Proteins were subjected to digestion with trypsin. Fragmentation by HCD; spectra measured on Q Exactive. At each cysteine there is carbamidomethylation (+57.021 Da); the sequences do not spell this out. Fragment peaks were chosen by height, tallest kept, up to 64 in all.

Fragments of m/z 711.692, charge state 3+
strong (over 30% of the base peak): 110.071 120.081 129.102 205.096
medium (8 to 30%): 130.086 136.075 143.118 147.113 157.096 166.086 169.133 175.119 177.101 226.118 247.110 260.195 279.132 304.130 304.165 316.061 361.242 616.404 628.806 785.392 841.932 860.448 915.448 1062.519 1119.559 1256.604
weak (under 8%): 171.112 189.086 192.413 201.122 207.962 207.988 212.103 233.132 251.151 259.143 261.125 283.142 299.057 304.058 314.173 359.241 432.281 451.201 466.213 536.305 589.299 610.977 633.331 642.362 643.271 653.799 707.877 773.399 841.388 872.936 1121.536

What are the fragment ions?
imm. F 120.08, imm. H 110.07, b2 205.10, y1-H2O 129.10, y11 1119.56, y1 147.11, y1-NH3 130.09, y12++ 628.81, y16++ 841.93, y3 361.24, y12 1256.60, b3 304.17, y15++ 785.39, y2 260.20, internal-VM(ox) 247.11, a2 177.10, y17++ 915.45, y10 1062.52, internal-GVM(ox) 304.13, internal-GV 157.10, y6 616.40, internal-M(ox)L 261.13, y4 432.28, internal-M(ox)L-CO 233.13, internal-LH 251.15, b4 451.20, internal-LAE 314.17

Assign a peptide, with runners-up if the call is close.
FGVM(ox)LAELHGSDEDALATIK (prob. 0.99)

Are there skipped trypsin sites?
There are none.